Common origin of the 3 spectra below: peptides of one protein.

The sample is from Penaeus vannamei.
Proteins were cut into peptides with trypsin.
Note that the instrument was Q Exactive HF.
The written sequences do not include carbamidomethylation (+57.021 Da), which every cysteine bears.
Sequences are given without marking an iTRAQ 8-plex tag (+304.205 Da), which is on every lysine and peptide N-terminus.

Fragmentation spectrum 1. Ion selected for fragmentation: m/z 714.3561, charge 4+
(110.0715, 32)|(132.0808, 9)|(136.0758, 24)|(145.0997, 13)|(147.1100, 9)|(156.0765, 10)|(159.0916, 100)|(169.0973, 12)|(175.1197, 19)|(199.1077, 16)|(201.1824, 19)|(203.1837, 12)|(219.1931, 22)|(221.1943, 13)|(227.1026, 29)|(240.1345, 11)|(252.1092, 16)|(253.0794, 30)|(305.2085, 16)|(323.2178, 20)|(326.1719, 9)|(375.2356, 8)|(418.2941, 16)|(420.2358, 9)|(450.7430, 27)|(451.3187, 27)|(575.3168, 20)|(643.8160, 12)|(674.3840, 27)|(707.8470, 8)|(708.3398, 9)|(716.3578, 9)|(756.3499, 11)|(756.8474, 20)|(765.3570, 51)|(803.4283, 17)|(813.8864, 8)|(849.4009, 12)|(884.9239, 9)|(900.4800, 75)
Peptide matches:
1. NHNTIDTADQDPAAWPEVAEISR 99%
Annotated peaks:
175.12	y1
375.24	y3
575.32	y5
674.38	y6
803.43	y7
900.48	y8
450.74	y8(2+)
643.82	b9(2+)
707.85	b10(2+)
765.36	b11(2+)
813.89	b12(2+)
849.40	b13(2+)
884.92	b14(2+)
756.35	b11-18(2+)
756.85	b11-17(2+)
169.10	internal PA
199.11	internal PE-28
227.10	internal PE
240.13	internal PAA
252.11	internal HN
326.17	internal PEV
110.07	imm H
159.09	imm W

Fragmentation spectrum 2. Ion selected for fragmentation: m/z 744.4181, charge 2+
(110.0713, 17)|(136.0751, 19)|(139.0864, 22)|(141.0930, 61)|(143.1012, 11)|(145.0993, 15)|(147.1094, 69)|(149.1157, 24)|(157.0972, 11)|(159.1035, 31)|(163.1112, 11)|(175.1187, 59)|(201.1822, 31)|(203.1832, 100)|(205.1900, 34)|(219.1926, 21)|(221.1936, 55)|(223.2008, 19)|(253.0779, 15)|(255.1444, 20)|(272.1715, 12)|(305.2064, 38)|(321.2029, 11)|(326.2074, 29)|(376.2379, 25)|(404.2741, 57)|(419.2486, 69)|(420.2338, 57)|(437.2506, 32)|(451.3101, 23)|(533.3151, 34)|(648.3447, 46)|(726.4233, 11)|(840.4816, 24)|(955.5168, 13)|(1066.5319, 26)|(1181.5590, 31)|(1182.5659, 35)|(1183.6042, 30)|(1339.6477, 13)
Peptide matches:
1. VEDGGAGFK 99%
Annotated peaks:
451.31	y1
726.42	y4
840.48	y6
955.52	y7
404.27	b1
533.32	b2
648.34	b3
1066.53	y8-18
305.21	whole tag

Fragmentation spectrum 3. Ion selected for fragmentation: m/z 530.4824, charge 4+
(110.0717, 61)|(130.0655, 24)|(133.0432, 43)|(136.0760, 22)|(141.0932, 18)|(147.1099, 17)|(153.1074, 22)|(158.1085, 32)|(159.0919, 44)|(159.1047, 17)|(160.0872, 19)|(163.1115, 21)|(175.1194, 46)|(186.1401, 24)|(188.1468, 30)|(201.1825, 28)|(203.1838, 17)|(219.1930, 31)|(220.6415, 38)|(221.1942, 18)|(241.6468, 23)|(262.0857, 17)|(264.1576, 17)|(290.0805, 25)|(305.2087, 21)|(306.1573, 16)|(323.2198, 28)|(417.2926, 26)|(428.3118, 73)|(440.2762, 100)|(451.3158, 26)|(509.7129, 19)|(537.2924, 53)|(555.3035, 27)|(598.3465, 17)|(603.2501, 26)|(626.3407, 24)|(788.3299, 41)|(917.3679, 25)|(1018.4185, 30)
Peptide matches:
1. YSACEWTEGQCHMR 99%
Annotated peaks:
175.12	y1
306.16	y2
603.25	y4
788.33	y6
917.37	y7
1018.42	y8
509.71	y8(2+)
555.30	b2
626.34	b3
537.29	b2-18
440.28	a1
598.35	a3
262.09	internal CE-28
290.08	internal CE
110.07	imm H
133.04	imm C(cam)
136.08	imm Y
159.09	imm W

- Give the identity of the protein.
  Alpha glucosidase (C7M84_014136, A0A423SUA5).

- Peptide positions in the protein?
  YSACEWTEGQCHMR (13-26), VEDGGAGFK (39-47), NHNTIDTADQDPAAWPEVAEISR (659-681).

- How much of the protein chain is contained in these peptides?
  46 out of 910 residues (5%).